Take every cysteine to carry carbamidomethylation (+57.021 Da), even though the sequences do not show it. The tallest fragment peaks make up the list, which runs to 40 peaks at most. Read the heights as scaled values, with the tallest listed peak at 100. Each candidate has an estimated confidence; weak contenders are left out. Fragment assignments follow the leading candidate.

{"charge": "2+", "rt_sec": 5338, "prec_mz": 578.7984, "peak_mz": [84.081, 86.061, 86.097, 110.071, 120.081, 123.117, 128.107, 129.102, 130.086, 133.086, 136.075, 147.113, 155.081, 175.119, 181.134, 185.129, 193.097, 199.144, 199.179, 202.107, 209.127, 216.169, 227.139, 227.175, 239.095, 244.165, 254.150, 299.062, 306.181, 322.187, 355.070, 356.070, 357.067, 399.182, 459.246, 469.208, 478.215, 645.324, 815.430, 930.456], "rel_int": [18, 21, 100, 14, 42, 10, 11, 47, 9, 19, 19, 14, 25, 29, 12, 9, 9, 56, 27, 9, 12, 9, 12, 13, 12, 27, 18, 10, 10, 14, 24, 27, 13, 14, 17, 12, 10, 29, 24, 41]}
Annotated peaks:
y1 175.119
y2 322.187
y3 459.246
y4 645.324
y6 815.430
y7 930.456
b2 227.139
b4 399.182
b2-H2O 209.127
a1 86.061
a2 199.144
imm L/I 86.097
imm H 110.071
imm F 120.081
Plausible peptides: {"(+42.01)-ALDGLWHFR": 0.80}
Precursor neutral mass: 1155.582 Da

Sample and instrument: The specimen is from Mus musculus. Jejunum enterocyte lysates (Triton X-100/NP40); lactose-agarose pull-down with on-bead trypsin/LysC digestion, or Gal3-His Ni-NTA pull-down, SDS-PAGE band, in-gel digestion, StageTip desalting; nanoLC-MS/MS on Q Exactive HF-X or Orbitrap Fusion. Sample conditions: strain: C57BL/6; material: jejunum enterocytes. The peptides come from proteins digested with trypsin. Precursor fragmentation: HCD.